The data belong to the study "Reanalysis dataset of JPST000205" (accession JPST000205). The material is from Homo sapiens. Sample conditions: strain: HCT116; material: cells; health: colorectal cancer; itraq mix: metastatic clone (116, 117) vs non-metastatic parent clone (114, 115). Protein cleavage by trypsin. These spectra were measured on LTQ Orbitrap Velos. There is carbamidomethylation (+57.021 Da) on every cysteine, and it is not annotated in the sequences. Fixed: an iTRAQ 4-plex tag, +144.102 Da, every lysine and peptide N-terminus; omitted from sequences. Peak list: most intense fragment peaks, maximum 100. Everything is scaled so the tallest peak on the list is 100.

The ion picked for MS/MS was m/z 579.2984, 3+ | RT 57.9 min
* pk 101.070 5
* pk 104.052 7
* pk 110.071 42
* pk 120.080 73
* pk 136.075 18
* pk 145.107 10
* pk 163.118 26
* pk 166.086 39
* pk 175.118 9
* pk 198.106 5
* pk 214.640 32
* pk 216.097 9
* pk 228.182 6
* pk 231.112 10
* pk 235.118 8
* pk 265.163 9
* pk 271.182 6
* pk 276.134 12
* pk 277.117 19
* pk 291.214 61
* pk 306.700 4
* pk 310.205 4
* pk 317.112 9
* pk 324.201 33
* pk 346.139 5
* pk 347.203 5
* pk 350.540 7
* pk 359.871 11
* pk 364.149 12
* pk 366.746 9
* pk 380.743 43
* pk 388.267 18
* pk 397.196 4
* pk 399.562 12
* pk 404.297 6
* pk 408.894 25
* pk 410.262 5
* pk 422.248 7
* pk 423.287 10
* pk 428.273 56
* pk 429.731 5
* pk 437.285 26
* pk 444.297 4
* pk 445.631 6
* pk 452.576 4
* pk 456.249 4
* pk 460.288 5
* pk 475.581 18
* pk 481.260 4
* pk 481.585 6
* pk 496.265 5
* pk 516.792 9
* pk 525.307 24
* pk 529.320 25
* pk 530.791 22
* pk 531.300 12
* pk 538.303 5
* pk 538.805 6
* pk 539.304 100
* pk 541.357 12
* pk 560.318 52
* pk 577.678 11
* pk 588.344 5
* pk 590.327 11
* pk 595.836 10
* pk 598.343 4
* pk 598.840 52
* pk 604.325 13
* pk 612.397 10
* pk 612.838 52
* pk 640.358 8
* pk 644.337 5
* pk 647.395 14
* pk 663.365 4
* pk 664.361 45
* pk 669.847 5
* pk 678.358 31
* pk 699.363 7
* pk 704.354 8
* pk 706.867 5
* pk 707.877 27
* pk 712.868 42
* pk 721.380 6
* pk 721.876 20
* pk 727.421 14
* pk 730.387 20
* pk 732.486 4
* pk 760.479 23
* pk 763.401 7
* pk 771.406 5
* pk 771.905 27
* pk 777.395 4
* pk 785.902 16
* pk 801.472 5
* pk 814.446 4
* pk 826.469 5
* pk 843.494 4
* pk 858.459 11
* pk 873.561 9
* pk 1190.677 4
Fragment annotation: 166.086 = y1 +F | 529.320 = b3 +RLD | 265.163 = b3++ | 843.494 = b6 +SAR | 422.248 = b6++ | 539.304 = b8++ +PH | 612.838 = b9++ +F | 678.358 = b10++ +M | 721.876 = b11++ +S | 785.902 = b12++ +Q | 276.134 = y2-H2O | 277.117 = y2-NH3 | 364.149 = y3-NH3 | 598.343 = b4-H2O | 826.469 = b6-NH3 | 530.791 = b8-NH3++ | 604.325 = b9-NH3++ | 669.847 = b10-NH3++ | 712.868 = b11-H2O++ | 777.395 = b12-NH3++ | 101.070 = Q immonium | 104.052 = M immonium | 110.071 = H immonium | 120.080 = F immonium | 145.107 = intact tag | 531.300 = b8-NH3++ isotope
What it could be:
1. RLDSARPHFMSQF, probability 99%
PTMs: only the fixed ones
Molecular formula: C74[13C]3H118N23[15N]O20S
Theoretical neutral mass: 1734.8746 Da
Mass error: -0.7 ppm
Explained intensity: 37%
Bonds covered: 7 of 12
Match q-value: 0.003
Protein match: Methionine aminopeptidase 1 (METAP1, P53582)
Residues: 374-386